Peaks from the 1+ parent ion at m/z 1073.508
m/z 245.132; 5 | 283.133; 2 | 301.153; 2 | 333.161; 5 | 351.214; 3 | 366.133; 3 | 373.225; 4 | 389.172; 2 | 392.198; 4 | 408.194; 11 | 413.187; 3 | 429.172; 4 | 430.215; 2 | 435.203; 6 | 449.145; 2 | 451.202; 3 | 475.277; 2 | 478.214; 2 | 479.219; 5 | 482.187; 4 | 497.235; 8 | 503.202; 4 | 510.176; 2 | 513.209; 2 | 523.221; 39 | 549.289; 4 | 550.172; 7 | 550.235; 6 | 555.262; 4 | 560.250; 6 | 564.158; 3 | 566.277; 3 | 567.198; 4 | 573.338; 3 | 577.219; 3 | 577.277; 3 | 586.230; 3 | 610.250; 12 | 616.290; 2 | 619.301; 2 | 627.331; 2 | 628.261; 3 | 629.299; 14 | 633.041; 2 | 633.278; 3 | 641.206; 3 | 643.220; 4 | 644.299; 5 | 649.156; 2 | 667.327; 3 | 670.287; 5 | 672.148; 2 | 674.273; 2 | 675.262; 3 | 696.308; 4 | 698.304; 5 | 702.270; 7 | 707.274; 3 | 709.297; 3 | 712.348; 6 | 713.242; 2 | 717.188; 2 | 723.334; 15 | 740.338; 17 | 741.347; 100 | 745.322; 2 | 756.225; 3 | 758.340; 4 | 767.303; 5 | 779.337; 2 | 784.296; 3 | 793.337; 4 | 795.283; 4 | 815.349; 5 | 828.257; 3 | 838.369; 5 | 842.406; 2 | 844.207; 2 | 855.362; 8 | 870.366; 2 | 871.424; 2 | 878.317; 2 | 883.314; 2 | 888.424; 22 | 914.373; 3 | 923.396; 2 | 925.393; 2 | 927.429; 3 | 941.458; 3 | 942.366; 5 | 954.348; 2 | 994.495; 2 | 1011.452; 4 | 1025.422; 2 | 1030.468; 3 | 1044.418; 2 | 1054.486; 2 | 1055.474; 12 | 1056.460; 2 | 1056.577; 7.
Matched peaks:
497.235	y4
644.299	y5 +F
741.347	y6 +P
888.424	y7 +F
333.161	b3 +GQF
430.215	b4 +P
577.277	b5 +F
740.338	b6 +Y
855.362	b7 +D
942.366	b8 +S
479.219	y4-H2O
413.187	b4-NH3
560.250	b5-NH3
723.334	b6-NH3
838.369	b7-NH3
925.393	b8-NH3
549.289	a5
712.348	a6
1055.474	prec-H2O
1056.460	prec-NH3
245.132	internal FP
366.133	internal YDS
392.198	internal FPF
408.194	internal PFY
513.209	internal FYDS
523.221	internal PFYD
555.262	internal FPFY
610.250	internal PFYDS
Possible identities:
* GQFPFYDSI, very strong, 99%
Modifications: none; Chemical formula: C52H68N10O15; Theoretical neutral mass: 1072.4866 Da; Share of listed intensity explained: 57%; Bonds covered: 7 of 8; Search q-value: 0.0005; From protein: Serine/threonine-protein kinase 40 (STK40, Q8N2I9); Protein positions: 270-278; Protein's organism: Homo sapiens; Residues whose order the peaks leave open: G1-Q2

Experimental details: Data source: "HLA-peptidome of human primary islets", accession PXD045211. In terms of species, the sample is from Homo sapiens. Experimental condition: material: pancreatic islets; clinical group: non-diabetic donor; treatment: none (untreated); extract: HLA class I-bound peptides (W6/32 immunoprecipitation). Was there a digestion step? No, the peptides were measured without protease treatment. Instrument for these spectra: timsTOF SCP.